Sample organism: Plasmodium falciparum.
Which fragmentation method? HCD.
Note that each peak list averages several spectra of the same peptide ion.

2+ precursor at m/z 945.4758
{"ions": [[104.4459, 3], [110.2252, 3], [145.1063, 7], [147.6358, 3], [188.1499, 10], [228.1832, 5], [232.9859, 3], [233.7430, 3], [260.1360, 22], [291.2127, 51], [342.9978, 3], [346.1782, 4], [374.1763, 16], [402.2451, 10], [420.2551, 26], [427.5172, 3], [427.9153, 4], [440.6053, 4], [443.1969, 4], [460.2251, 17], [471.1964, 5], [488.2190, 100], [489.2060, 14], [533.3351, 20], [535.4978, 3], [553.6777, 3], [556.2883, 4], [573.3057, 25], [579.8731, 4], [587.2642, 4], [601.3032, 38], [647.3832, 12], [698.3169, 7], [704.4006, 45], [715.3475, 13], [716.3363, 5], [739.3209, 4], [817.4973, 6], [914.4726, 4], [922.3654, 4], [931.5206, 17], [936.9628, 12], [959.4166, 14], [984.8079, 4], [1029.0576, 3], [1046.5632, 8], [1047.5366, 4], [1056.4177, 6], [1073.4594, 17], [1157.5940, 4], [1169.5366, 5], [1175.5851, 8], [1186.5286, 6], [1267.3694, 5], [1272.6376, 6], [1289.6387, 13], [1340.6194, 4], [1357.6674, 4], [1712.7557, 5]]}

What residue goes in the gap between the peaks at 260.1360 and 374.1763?
The step is 114.0403; asparagine (N) has residue mass 114.0429 and matches it.

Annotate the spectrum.
291.2127 is y1 | 420.2551 is y2 | 533.3351 is y3 | 647.3832 is y4 | 704.4006 is y5 | 817.4973 is y6 | 931.5206 is y7 | 1046.5632 is y8 | 1175.5851 is y9 | 1289.6387 is y10 | 260.1360 is b1 | 374.1763 is b2 | 488.2190 is b3 | 601.3032 is b4 | 715.3475 is b5 | 959.4166 is b7 | 1073.4594 is b8 | 1186.5286 is b9 | 402.2451 is y2-18 | 1157.5940 is y9-18 | 1272.6376 is y10-17 | 471.1964 is b3-17 | 698.3169 is b5-17 | 1056.4177 is b8-17 | 1169.5366 is b9-17 | 346.1782 is a2 | 460.2251 is a3 | 573.3057 is a4 | 936.9628 is precursor-17(2+) | 145.1063 is intact tag

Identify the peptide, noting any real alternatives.
1. (+144.10)-DNNINEDNIGNIEK(+144.10), high, 99%

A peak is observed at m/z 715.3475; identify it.
m/z 715.3475 = b5; the first 5 residues (DNNIN), charge 1+.

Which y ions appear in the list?
y1, y2, y3, y4, y5, y6, y7, y8, y9 and y10.